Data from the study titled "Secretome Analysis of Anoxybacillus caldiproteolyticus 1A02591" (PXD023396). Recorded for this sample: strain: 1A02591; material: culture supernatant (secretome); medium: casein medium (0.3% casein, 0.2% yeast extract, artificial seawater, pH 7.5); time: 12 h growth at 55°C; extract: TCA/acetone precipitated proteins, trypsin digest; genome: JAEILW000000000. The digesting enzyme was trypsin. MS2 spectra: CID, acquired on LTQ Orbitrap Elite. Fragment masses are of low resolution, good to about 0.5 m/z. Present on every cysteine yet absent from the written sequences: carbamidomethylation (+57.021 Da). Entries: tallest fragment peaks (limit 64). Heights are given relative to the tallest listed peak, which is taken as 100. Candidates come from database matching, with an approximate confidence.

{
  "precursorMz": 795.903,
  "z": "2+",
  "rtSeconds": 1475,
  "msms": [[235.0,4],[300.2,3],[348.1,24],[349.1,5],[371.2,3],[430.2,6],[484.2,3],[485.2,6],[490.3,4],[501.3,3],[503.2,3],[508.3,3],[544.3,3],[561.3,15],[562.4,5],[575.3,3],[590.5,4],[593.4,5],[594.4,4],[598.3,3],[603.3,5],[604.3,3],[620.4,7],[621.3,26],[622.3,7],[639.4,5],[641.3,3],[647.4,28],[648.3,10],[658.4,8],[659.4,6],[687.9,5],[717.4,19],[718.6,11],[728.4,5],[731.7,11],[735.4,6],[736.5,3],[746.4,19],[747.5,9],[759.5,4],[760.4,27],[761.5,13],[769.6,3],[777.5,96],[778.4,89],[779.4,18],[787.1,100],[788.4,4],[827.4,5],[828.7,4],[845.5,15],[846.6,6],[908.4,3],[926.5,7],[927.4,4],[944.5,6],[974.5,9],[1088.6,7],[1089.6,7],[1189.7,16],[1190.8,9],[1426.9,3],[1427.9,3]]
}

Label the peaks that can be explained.
y5 (590.5), y6 (647.4), y7 (746.4), y8 (845.5), y9 (974.5), y11 (1189.7), y13^2+ (687.9), y14^2+ (731.7), b9 (944.5), b13^2+ (658.4), b9-H2O (926.5), p-H2O^2+ (787.1), y6 M+1 (648.3), y7 M+1 (747.5), y8 M+1 (846.6), y11 M+1 (1190.8)

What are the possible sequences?
ESGKTNEVVGSQVEK, probability 99%

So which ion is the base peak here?
m/z 787.1, ion p-H2O^2+, the whole peptide after loss of water.

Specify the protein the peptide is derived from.
Triosephosphate isomerase (tpiA, A0A7W0BZK9), residues 135 to 149.

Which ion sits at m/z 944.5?
The annotation at m/z 944.5 is b9, which stands for the first 9 residues (ESGKTNEVV), charge 1+.